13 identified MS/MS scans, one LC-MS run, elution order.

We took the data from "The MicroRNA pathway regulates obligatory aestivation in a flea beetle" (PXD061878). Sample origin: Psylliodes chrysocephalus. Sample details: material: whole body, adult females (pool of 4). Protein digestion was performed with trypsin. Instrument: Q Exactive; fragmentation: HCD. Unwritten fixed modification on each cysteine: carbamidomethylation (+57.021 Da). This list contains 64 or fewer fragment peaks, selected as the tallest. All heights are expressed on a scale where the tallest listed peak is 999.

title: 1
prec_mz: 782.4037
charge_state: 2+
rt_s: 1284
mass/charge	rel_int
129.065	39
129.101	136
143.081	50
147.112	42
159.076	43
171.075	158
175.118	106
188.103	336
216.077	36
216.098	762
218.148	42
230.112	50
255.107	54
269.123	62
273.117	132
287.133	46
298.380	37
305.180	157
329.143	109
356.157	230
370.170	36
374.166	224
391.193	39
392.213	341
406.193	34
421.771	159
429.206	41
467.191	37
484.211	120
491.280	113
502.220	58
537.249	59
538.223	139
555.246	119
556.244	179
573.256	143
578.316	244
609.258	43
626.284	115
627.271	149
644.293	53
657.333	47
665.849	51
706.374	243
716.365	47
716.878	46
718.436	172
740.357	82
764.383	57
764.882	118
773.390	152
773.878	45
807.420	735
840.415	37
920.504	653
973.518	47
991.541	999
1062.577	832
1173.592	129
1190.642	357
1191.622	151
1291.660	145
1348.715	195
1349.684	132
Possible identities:
#1 NTGTQAALTQSVSSAK, probability 0.99
Formula: C63H110N20O26
Mass error: +1.8 ppm
Assigned peaks: 129.10: y1-H2O; 143.08: internal-AA; 147.11: y1; 159.08: internal-TG; 188.10: a2; 216.10: b2; 218.15: y2; 230.11: internal-TQ; 255.11: b3-H2O; 269.12: internal-GTQ-H2O; 273.12: b3; 287.13: internal-GTQ; 305.18: y3; 356.16: b4-H2O; 374.17: b4; 392.21: y4; 484.21: b5-H2O; 491.28: y5; 502.22: b5; 555.25: b6-H2O; 556.24: b6-NH3; 573.26: b6; 578.32: y6; 626.28: b7-H2O; 627.27: b7-NH3; 644.29: b7; 665.85: y14-H2O 2+; 706.37: y7; 716.37: y15-H2O 2+; 716.88: y15-NH3 2+; 740.36: b8-NH3; 773.39: parent-H2O 2+; 773.88: parent-NH3 2+; 807.42: y8; 840.42: b9-H2O; 920.50: y9; 973.52: y10-H2O; 991.54: y10; 1062.58: y11; 1173.59: y12-NH3; 1190.64: y12; 1291.66: y13; 1348.72: y14

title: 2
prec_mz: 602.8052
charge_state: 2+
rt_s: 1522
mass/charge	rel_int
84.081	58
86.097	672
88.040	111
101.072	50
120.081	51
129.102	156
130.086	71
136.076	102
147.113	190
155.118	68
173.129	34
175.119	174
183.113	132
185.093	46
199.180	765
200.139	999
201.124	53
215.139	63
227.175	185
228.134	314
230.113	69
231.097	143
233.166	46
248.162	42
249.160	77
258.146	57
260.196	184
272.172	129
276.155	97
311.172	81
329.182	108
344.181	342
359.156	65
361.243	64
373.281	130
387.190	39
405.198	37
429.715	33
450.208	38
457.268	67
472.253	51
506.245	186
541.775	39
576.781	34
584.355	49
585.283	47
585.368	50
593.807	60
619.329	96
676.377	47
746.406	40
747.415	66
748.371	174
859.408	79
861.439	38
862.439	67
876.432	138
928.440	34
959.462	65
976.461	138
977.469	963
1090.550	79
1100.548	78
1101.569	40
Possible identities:
#1 NLTQEITEEK, probability 0.99
Formula: C50H85N13O21
Mass error: -2.0 ppm
Assigned peaks: 84.08: imm(K-NH3); 86.10: imm(L/I); 101.07: imm(Q); 129.10: y1-H2O; 130.09: y1-NH3; 147.11: y1; 200.14: a2; 215.14: internal-LT; 228.13: b2; 230.11: internal-TQ; 231.10: internal-TE; 258.15: y2-H2O; 276.16: y2; 311.17: b3-H2O; 329.18: b3; 344.18: internal-EIT; 359.16: internal-TQE; 387.19: y3-H2O; 405.20: y3; 429.72: y7-H2O 2+; 506.25: y4; 619.33: y5; 748.37: y6; 859.41: y7-NH3; 876.43: y7; 959.46: y8-H2O; 977.47: y8

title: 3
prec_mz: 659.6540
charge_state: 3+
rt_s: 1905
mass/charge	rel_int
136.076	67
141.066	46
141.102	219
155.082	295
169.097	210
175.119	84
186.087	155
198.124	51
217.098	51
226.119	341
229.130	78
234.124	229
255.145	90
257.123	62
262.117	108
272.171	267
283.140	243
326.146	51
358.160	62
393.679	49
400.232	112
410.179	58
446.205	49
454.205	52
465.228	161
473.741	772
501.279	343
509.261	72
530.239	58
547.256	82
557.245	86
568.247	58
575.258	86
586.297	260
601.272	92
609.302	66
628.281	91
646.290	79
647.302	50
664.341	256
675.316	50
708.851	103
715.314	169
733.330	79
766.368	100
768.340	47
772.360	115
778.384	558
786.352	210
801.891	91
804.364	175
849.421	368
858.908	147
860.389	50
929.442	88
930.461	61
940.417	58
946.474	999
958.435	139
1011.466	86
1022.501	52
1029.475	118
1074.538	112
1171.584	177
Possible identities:
#1 NFNANGHTVHIYFGGSNK, probability 0.90
Formula: C88H125N27O26
Mass error: +5.7 ppm
Assigned peaks: 136.08: imm(Y); 234.12: a2; 262.12: b2; 609.30: y6; 708.85: y13 2+; 772.36: y7; 1022.50: y9

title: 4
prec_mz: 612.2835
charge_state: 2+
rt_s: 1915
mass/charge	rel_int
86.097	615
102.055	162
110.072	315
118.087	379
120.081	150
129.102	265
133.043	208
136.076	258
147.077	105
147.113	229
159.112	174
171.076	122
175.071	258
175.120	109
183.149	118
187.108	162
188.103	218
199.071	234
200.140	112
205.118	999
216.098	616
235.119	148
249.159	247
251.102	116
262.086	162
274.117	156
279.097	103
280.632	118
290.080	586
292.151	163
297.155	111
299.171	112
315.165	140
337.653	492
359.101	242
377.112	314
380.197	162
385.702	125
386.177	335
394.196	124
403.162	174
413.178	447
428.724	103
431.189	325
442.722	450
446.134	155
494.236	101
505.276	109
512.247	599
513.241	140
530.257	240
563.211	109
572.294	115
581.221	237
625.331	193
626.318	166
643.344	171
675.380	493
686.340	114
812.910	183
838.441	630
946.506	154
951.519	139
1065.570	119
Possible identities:
#1 NTNTVICESSV, probability 0.99
Formula: C48H82N14O21S
Mass error: +2.0 ppm
Assigned peaks: 86.10: imm(L/I); 102.06: imm(E); 118.09: y1; 133.04: imm(C(cam)); 187.11: y2-H2O; 188.10: a2; 199.07: b2-NH3; 205.12: y2; 216.10: b2; 292.15: y3; 297.16: internal-NTV-H2O; 315.17: internal-NTV; 359.10: internal-CES-H2O; 377.11: internal-CES; 403.16: internal-ICE; 413.18: b4-H2O; 431.19: b4; 512.25: b5-H2O; 530.26: b5; 563.21: y5-H2O; 581.22: y5; 625.33: b6-H2O; 626.32: b6-NH3; 643.34: b6

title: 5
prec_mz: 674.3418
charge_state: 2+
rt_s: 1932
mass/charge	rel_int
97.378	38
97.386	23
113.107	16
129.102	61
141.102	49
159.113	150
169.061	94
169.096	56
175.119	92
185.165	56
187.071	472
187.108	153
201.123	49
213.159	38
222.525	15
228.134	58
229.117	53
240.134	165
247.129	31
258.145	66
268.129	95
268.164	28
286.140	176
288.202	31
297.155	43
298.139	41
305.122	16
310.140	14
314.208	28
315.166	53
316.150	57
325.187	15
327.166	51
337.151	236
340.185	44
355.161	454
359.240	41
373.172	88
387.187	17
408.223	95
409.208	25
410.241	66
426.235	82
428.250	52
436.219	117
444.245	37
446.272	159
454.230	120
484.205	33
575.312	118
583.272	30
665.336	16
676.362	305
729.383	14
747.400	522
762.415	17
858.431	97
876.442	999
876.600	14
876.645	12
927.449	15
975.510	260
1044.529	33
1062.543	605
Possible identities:
#1 EGVSVEATESALR, probability 0.99
Formula: C55H94N16O23
Mass error: +0.9 ppm
Assigned peaks: 159.11: internal-VS-CO; 169.06: b2-H2O; 169.10: internal-VS-H2O; 175.12: y1; 187.07: b2; 187.11: internal-VS; 201.12: internal-VE-CO; 229.12: internal-VE; 258.15: a3; 268.13: b3-H2O; 286.14: b3; 288.20: y2; 298.14: internal-SVE-H2O; 316.15: internal-SVE; 355.16: b4-H2O; 359.24: y3; 373.17: b4; 387.19: internal-SVEA; 446.27: y4; 454.23: b5-H2O; 575.31: y5; 583.27: b6-H2O; 665.34: parent-H2O 2+; 676.36: y6; 729.38: y7-H2O; 747.40: y7; 858.43: y8-H2O; 876.44: y8; 975.51: y9; 1044.53: y10-H2O; 1062.54: y10

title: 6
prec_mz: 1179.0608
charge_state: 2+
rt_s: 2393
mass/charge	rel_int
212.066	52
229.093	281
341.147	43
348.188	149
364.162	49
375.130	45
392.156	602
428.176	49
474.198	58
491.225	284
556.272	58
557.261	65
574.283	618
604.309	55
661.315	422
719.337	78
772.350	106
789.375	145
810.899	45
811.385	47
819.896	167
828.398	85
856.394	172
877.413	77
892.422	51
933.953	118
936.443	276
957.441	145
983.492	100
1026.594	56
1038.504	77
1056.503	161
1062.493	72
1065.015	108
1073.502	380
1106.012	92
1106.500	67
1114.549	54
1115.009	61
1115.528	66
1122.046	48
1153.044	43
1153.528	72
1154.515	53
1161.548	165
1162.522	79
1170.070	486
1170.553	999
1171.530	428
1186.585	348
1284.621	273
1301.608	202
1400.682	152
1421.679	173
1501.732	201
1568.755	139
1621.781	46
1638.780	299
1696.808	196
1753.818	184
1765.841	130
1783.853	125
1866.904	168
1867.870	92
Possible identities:
#1 NNYVLDHTVDIHFQSPENSK, probability 0.99
Formula: C103H153N29O35
Mass error: -0.6 ppm
Assigned peaks: 212.07: b2-NH3; 229.09: b2; 341.15: internal-PEN; 348.19: y3; 364.16: a3; 375.13: b3-NH3; 392.16: b3; 428.18: internal-SPEN; 474.20: b4-NH3; 491.23: b4; 556.27: y5-H2O; 557.26: y5-NH3; 574.28: y5; 604.31: b5; 661.32: y6; 719.34: b6; 772.35: y7-NH3; 789.38: y7; 810.90: y14-H2O 2+; 811.39: y14-NH3 2+; 819.90: y14 2+; 828.40: a7; 856.39: b7; 877.41: y15 2+; 892.42: b15 2+; 933.95: y16 2+; 936.44: y8; 957.44: b8; 983.49: y17 2+; 1038.50: b9-H2O; 1056.50: b9; 1062.49: b18 2+; 1065.02: y18 2+; 1073.50: y9; 1106.01: b19 2+; 1122.05: y19 2+; 1153.53: b10-H2O; 1154.52: b10-NH3; 1170.55: parent-NH3 2+; 1171.53: b10; 1186.59: y10; 1284.62: b11; 1301.61: y11; 1400.68: y12; 1421.68: b12; 1501.73: y13; 1568.76: b13; 1638.78: y14; 1696.81: b14; 1753.82: y15; 1765.84: b15-H2O; 1783.85: b15; 1866.90: y16

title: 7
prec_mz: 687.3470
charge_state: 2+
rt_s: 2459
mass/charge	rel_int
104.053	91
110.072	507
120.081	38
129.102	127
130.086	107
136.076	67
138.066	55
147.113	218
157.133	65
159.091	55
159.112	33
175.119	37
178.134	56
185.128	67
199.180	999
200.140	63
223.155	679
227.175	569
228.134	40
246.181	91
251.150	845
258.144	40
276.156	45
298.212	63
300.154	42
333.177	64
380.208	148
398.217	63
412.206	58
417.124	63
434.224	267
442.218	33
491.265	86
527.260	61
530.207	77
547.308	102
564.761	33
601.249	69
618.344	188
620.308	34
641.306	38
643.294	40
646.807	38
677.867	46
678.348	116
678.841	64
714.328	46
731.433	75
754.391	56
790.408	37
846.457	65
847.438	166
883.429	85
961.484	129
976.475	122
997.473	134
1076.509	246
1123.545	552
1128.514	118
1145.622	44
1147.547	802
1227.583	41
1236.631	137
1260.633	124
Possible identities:
#1 HLFEGGLENMVK, probability 0.99
Formula: C61H96N16O18S
Mass error: -1.1 ppm
Assigned peaks: 104.05: imm(M); 110.07: imm(H); 120.08: imm(F); 129.10: y1-H2O; 130.09: y1-NH3; 147.11: y1; 223.16: a2; 228.13: internal-GGL; 246.18: y2; 251.15: b2; 300.15: internal-GLE; 380.21: b3-H2O; 398.22: b3; 442.22: b8 2+; 491.27: y4; 527.26: b4; 564.76: b10 2+; 620.31: y5; 641.31: b6; 678.35: parent-H2O 2+; 678.84: parent-NH3 2+; 754.39: b7; 790.41: y7; 847.44: y8; 883.43: b8; 976.48: y9; 997.47: b9; 1123.55: y10; 1128.51: b10; 1227.58: b11; 1236.63: y11

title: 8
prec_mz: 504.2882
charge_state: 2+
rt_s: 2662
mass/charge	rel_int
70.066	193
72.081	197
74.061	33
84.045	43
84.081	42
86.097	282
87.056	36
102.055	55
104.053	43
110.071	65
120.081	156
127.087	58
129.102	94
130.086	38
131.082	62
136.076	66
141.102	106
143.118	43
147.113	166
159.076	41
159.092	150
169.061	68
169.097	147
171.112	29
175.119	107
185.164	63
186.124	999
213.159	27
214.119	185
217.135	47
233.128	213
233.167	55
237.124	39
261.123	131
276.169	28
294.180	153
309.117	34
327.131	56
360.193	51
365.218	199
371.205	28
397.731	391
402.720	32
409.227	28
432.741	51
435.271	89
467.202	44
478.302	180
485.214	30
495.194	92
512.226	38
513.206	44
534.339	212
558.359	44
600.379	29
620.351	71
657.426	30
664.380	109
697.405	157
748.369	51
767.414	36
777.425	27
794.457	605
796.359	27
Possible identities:
#1 NVPYVFIR, probability 0.98
Formula: C49H74N12O11
Mass error: +1.8 ppm
Assigned peaks: 70.07: imm(P); 72.08: imm(V); 86.10: imm(L/I); 87.06: a1; 120.08: imm(F); 136.08: imm(Y); 175.12: y1; 186.12: a2; 214.12: b2; 233.13: internal-PY-CO; 261.12: internal-PY; 360.19: internal-VPY; 397.73: y6 2+; 435.27: y3; 534.34: y4; 697.41: y5; 777.43: y6-NH3; 794.46: y6

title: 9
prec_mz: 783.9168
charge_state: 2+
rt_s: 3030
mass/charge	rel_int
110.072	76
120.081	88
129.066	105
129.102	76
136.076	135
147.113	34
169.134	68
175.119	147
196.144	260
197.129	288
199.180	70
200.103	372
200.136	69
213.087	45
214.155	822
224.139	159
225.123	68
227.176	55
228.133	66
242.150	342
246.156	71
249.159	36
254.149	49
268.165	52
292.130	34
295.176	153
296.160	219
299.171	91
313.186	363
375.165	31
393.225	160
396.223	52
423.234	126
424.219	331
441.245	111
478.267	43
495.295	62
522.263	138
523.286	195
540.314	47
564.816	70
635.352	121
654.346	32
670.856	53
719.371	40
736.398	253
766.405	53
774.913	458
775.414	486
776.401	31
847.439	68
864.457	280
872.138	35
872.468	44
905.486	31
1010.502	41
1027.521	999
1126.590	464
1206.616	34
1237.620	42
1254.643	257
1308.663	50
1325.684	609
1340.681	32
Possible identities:
#1 QIAQVYQTIEFAR, probability 0.99
Formula: C71H111N19O21
Mass error: -0.7 ppm
Assigned peaks: 120.08: imm(F); 136.08: imm(Y); 175.12: y1; 200.10: internal-AQ; 214.16: a2; 224.14: b2-H2O; 225.12: b2-NH3; 228.13: internal-QV; 242.15: b2; 246.16: y2; 292.13: internal-YQ; 295.18: b3-H2O; 296.16: b3-NH3; 299.17: internal-AQV; 313.19: b3; 393.23: y3; 423.23: b4-H2O; 424.22: b4-NH3; 441.25: b4; 522.26: y4; 523.29: b5-NH3; 540.31: b5; 635.35: y5; 654.35: y11-H2O 2+; 719.37: y6-NH3; 736.40: y6; 774.91: parent-H2O 2+; 775.41: parent-H2O 2+ isotope; 864.46: y7; 1010.50: y8-NH3; 1027.52: y8; 1126.59: y9; 1237.62: y10-NH3; 1254.64: y10; 1308.66: y11-NH3; 1325.68: y11

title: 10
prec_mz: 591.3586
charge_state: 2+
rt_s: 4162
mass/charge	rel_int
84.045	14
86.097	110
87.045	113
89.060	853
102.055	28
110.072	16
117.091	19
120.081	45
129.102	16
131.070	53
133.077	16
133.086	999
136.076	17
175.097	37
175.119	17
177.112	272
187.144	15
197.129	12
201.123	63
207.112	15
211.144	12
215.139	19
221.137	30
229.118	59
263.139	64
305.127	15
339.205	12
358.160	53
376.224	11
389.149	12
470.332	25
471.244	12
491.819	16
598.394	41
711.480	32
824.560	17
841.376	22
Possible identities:
#1 DLEIIGAPIIK, probability 0.90
Formula: C55H96N12O16
Mass error: -3.4 ppm
Assigned peaks: 84.05: imm(E-H2O); 86.10: imm(L/I); 102.06: imm(E); 129.10: y1-H2O; 201.12: a2; 229.12: b2; 358.16: b3; 470.33: y4; 471.24: b4; 598.39: y6; 711.48: y7; 824.56: y8

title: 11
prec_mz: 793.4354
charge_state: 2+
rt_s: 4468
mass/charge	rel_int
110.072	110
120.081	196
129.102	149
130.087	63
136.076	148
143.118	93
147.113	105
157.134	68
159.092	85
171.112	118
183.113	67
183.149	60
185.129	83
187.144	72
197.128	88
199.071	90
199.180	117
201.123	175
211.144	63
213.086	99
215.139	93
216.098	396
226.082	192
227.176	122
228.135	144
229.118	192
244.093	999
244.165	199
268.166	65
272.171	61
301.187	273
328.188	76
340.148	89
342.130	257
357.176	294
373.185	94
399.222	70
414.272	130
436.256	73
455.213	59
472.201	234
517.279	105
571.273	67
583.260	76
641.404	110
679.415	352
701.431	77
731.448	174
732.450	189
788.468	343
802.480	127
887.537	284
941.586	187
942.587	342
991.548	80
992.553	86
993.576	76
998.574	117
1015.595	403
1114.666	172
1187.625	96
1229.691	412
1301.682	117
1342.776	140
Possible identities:
#1 NEIDVQVFNLLGPK, probability 0.99
Formula: C72H116N18O22
Mass error: +3.2 ppm
Assigned peaks: 120.08: imm(F); 129.10: y1-H2O; 130.09: y1-NH3; 143.12: internal-LG-CO; 147.11: y1; 171.11: internal-LG; 199.18: internal-LL-CO; 201.12: internal-ID-CO; 216.10: a2; 226.08: b2-H2O; 227.18: internal-LL; 228.14: internal-VQ; 229.12: internal-ID; 244.09: b2; 244.17: y2; 268.17: internal-LGP; 301.19: y3; 328.19: internal-IDV; 340.15: b3-NH3; 357.18: b3; 414.27: y4; 472.20: b4; 571.27: b5; 641.40: y6; 788.47: y7; 887.54: y8; 998.57: y9-NH3; 1015.60: y9; 1114.67: y10; 1229.69: y11; 1342.78: y12

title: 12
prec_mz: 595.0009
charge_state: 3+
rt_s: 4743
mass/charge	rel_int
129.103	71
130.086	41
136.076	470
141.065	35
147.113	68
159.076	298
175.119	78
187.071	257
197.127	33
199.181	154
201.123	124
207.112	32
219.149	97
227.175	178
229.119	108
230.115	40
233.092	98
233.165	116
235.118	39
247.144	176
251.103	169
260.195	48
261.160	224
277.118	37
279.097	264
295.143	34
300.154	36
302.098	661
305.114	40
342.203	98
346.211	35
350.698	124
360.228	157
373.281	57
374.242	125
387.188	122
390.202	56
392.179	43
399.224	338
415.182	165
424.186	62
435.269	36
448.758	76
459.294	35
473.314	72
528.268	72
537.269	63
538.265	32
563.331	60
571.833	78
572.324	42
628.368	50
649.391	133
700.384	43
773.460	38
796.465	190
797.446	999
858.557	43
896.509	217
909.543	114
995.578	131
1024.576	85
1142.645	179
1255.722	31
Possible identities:
#1 DADILIFVVPHQFIR, probability 0.99
Formula: C85H131N21O21
Mass error: -1.1 ppm
Assigned peaks: 159.08: a2; 175.12: y1; 187.07: b2; 197.13: internal-VP; 199.18: internal-IL-CO; 201.12: internal-DI-CO; 219.15: internal-FV-CO; 227.18: internal-IL; 229.12: internal-DI; 233.17: internal-IF-CO; 235.12: internal-PH; 247.14: internal-FV; 261.16: internal-IF; 300.15: internal-ADI; 302.10: b3; 342.20: internal-DIL; 346.21: internal-FVV; 350.70: y5 2+; 360.23: internal-IFV; 374.24: internal-LIF; 387.19: a4; 399.22: y6 2+; 415.18: b4; 435.27: y3; 448.76: y7 2+; 459.29: internal-IFVV; 473.31: internal-LIFV; 528.27: b5; 563.33: y4; 571.83: y9 2+; 628.37: y10 2+; 700.38: y5; 797.45: y6; 896.51: y7; 995.58: y8; 1142.65: y9; 1255.72: y10

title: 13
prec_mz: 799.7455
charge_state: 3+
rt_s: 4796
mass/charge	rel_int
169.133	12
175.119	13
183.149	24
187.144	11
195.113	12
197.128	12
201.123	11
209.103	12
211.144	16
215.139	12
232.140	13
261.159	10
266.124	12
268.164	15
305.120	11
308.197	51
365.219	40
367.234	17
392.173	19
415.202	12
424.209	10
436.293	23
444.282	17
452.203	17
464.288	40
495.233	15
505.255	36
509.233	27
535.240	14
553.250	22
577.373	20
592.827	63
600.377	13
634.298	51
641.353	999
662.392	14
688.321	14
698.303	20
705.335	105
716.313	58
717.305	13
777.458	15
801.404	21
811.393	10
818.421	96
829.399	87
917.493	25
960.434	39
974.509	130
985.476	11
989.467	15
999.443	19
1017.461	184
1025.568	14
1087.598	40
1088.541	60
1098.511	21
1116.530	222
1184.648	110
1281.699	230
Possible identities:
#1 AHGWTYLMGVPPIGVLAELCGR, probability 0.99
Formula: C109H169N29O28S2
Mass error: +0.6 ppm
Assigned peaks: 169.13: internal-VP-CO; 175.12: y1; 183.15: internal-PI-CO; 195.11: internal-PP; 197.13: internal-VP; 209.10: b2; 211.14: internal-PI; 232.14: y2; 266.12: b3; 268.16: internal-PIG; 308.20: internal-PPI; 365.22: internal-PPIG; 367.23: internal-PIGV; 392.17: y3; 415.20: b7 2+; 424.21: a4; 452.20: b4; 464.29: internal-PPIGV; 505.26: y4; 509.23: b9 2+; 535.24: b5-H2O; 553.25: b5; 577.37: internal-PPIGVL; 592.83: y11 2+; 634.30: y5; 641.35: y12 2+; 688.32: a6; 698.30: b6-H2O; 705.34: y6; 716.31: b6; 801.40: a7; 811.39: b7-H2O; 818.42: y7; 829.40: b7; 917.49: y8; 960.43: b8; 974.51: y9; 989.47: a9; 999.44: b9-H2O; 1017.46: b9; 1087.60: y10; 1088.54: a10; 1098.51: b10-H2O; 1116.53: b10; 1184.65: y11; 1281.70: y12